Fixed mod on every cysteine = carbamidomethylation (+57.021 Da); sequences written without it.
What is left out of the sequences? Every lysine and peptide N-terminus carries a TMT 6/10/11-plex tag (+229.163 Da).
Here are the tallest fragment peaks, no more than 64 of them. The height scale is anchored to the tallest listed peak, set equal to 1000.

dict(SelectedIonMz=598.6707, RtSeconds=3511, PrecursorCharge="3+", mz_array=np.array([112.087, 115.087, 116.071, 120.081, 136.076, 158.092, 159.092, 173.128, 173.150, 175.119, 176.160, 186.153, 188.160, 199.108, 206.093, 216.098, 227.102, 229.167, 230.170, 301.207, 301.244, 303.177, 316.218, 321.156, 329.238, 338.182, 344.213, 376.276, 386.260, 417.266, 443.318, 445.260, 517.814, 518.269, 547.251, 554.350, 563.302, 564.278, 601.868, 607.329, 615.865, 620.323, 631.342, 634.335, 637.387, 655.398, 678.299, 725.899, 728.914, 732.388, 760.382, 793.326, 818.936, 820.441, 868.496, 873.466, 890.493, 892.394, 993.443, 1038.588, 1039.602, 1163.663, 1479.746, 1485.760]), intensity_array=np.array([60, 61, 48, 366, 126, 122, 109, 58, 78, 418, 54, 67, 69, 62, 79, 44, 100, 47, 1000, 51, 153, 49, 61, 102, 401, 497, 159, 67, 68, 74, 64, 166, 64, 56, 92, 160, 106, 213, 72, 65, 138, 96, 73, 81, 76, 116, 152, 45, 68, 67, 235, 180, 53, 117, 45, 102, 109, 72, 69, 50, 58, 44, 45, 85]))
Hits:
1. NTWELKPEYR (0.99)
Modified residues: only the fixed ones; Formula: C77[13C]8H130N18[15N]2O22; Calculated mass: 1792.9878 Da; Precursor mass error: +1.4 ppm; Explained intensity: 51%; Bond coverage: 8 of 9; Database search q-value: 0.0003; Source protein: General transcription factor IIF subunit 2 (GTF2F2, P13984); Residues: 231-240; Measured neutral mass: 1792.990 Da
Peak labels: 112.09 = R-NH3 immonium; 136.08 = Y immonium; 158.09 = y1-NH3+; 159.09 = W immonium; 175.12 = y1+; 230.17 = whole tag; 316.22 = a1+; 321.16 = y2-NH3+; 338.18 = y2+; 344.21 = b1+; 417.27 = a2+; 445.26 = b2+; 517.81 = y6++; 547.25 = y4-NH3+; 564.28 = y4+; 615.87 = b6++; 631.34 = b3+; 725.90 = y9++; 728.91 = b8++; 732.39 = a4+; 760.38 = b4+; 873.47 = b5+; 1163.66 = y7+

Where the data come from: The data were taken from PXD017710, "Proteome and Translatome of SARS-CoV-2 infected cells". Species: Homo sapiens. Sample conditions: run type: fraction series; material: cells; fraction: 5. The digest was prepared with trypsin. Setup: Q Exactive HF, HCD.